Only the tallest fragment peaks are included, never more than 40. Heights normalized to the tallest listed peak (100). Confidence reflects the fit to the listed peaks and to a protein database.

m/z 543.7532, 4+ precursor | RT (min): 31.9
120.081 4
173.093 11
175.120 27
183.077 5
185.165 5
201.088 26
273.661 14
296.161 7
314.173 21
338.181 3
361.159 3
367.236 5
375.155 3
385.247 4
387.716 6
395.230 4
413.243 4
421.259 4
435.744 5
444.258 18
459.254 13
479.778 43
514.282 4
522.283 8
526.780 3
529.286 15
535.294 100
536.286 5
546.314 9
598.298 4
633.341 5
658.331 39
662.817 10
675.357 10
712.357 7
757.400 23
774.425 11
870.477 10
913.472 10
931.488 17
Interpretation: DSHSGQHVEYDQRPDVFR (0.90)
Theoretical neutral mass: 2170.9780 Da
Matched intensity: 15%
Bond coverage: 8 of 17
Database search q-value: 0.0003
Explained peaks:
120.081 4 Imm-F
173.093 11 ?
175.120 27 y1
183.077 5 ?
185.165 5 ?
201.088 26 ?
273.661 14 ?
296.161 7 ?
314.173 21 ?
338.181 3 ?
361.159 3 ?
367.236 5 ?
375.155 3 b7++
385.247 4 ?
387.716 6 ?
395.230 4 ?
413.243 4 ?
421.259 4 y3
435.744 5 ?
444.258 18 ?
459.254 13 y7++
479.778 43 ?
514.282 4 ?
522.283 8 ?
526.780 3 ?
529.286 15 ?
535.294 100 ?
536.286 5 y4
546.314 9 ?
598.298 4 y9++
633.341 5 y5
658.331 39 ?
662.817 10 y10++
675.357 10 ?
712.357 7 y11++
757.400 23 ?
774.425 11 ?
870.477 10 ?
913.472 10 ?
931.488 17 ?

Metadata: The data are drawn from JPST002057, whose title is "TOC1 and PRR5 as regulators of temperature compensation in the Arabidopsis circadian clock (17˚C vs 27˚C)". The sample was obtained from Arabidopsis thaliana. Protein digestion was performed with trypsin. Acquisition: HCD on Orbitrap Exploris 480.